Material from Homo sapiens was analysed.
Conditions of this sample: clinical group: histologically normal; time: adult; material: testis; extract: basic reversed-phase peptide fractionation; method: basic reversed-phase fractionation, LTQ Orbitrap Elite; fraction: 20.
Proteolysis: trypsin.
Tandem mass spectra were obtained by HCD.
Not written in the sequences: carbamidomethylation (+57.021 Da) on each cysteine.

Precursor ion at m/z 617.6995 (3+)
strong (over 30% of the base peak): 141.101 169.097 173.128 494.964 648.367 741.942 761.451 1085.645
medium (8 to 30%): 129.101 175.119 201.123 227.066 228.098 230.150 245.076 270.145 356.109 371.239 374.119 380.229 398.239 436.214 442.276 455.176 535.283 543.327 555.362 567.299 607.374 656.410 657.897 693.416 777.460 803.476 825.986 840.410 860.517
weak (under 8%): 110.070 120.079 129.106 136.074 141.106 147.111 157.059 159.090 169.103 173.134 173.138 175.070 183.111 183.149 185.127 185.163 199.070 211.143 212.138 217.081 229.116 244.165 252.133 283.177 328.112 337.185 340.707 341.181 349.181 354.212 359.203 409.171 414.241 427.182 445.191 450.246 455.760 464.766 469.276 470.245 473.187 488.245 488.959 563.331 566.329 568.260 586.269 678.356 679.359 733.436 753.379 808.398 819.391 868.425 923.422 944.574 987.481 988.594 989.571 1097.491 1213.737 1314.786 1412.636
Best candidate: SIPAPATKPGKFTIAPVR - almost certain, 99%
Mods: none
Formula: C86H143N23O22
Calculated mass: 1850.0778 Da
Precursor mass error: -0.6 ppm
Matched intensity: 44%
Cleavages seen: 14 of 17
Source protein: Acrosomal protein KIAA1210 (KIAA1210, Q9ULL0)
Residues whose order the peaks leave open: S1-I2, G10-K11, P16-V17
Fragment ions: y10 1085.645 | y14 2+ 741.942 | a2 173.128 | int(PAT) 270.145 | y15 2+ 777.460 | int(PATK) 398.239 | y1 175.119 | y7 803.476 | y6 656.410 | y13 2+ 693.416 | y4 442.276 | y12 2+ 657.897 | b2 201.123 | y16 2+ 825.986 | y10 2+ 543.327 | y11 2+ 607.374 | y5 555.362 | y3 371.239 | int(KPG) 283.177 | y11 1213.737 | y9 988.594 | F immonium 120.079 | y12 1314.786 | y3-NH3 354.212 | int(PAPATK) 566.329 | int(PAT-H2O) 252.133 | int(PAPA) 337.185 | int(APAT) 341.181 | b2-H2O 183.111
Likely also present: EDEVLLVSSSR/2 at m/z 617.32, with b2 245.076 | y3 349.181 | b3 374.119 | y4 436.214 | b4 473.187 | y5 535.283 | b5 586.269 | y6 648.367 | y7 761.451 | y8 860.517